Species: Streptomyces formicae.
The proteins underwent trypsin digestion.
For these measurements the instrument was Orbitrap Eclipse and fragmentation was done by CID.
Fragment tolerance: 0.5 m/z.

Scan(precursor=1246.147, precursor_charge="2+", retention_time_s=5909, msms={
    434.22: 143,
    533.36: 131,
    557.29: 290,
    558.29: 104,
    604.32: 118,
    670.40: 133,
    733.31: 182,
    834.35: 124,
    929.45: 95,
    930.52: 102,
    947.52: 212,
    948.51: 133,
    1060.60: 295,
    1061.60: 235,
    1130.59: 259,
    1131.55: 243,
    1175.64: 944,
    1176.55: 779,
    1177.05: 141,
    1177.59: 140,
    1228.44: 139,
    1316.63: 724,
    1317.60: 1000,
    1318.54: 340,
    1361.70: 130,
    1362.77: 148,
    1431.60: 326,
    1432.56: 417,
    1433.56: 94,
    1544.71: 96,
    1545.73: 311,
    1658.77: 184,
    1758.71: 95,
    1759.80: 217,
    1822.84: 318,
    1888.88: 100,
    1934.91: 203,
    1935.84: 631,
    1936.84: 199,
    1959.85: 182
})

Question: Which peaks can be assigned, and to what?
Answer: 557.29 y5, 670.40 y6, 1130.59 y11, 1316.63 y12, 1431.60 y13, 1544.71 y14, 434.22 b1, 533.36 b2, 604.32 b3, 733.31 b4, 834.35 b5, 947.52 b6, 1060.60 b7, 1175.64 b8, 1361.70 b9, 1934.91 b15, 929.45 b6-H2O, 930.52 b6-NH3, 558.29 y5 isotope, 948.51 b6 isotope, 1061.60 b7 isotope, 1176.55 b8 isotope

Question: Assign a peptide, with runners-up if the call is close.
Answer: [+304.2071]-EVAETLIDWGC[+57.0215]SGVLPGDIR
Conf.: 0.99

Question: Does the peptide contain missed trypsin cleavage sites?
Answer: Count: 0.

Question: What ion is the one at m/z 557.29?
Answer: m/z 557.29: y5, the last 5 residues (PGDIR), charge 1+.

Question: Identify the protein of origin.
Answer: ANTAR domain-containing protein (KY5_0132c, A0A291Q0F2), residues 78 to 97.